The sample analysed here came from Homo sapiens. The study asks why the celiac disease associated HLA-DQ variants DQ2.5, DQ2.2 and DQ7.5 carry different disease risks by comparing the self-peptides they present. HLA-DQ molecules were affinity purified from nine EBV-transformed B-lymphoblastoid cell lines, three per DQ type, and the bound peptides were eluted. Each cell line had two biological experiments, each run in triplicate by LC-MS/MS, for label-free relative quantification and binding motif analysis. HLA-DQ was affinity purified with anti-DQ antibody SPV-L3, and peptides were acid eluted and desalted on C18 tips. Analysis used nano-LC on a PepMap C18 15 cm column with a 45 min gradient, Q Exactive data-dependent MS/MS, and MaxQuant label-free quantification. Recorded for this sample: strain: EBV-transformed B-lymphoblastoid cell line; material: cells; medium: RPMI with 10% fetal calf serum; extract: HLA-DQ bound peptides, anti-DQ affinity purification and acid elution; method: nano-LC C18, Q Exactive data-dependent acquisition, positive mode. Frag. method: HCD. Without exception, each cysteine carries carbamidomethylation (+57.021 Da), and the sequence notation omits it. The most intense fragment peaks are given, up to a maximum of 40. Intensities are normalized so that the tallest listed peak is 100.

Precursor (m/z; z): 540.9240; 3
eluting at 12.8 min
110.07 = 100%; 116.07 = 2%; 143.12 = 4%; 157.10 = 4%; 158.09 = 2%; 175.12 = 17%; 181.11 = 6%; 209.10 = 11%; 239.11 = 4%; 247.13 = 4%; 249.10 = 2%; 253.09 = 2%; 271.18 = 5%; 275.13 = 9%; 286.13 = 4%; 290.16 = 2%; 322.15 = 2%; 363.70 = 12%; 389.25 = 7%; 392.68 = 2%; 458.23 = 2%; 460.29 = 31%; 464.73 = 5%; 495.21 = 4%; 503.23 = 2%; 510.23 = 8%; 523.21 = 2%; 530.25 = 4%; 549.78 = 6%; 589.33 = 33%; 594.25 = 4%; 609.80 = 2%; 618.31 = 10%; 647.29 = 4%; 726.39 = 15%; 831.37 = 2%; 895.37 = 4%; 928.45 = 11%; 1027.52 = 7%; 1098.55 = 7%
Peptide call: M(ox)THHAVSDHEATLR [0.99]
Mods: oxidation on M1; Elemental formula: C66H105N23O23S; Calculated monoisotopic mass: 1619.7474 Da; Share of listed intensity explained: 90%; Backbone bonds with an ion: 10 of 13; Residues the ladder does not order: M1-T2, S7-D8, T12-L13
Fragment annotation: immonium H at 110.07; y5 at 589.33; y4 at 460.29; y1 at 175.12; y6 at 726.39; y6²⁺ at 363.70; int. HA at 209.10; y8 at 928.45; y11²⁺ at 618.31; int. HH at 275.13; y10 at 1098.55; y3 at 389.25; y9 at 1027.52; y10²⁺ at 549.78; int. HA-CO at 181.11; y8²⁺ at 464.73; y2-NH3 at 271.18; int. TH at 239.11; b5-CH4SO at 530.25; b5 at 594.25; b8 at 895.37; a4 at 495.21; int. HH-CO at 247.13; y12³⁺ at 458.23; b8-CH4SO at 831.37; b3-CH4SO at 322.15; y1-NH3 at 158.09; b4 at 523.21; int. DH at 253.09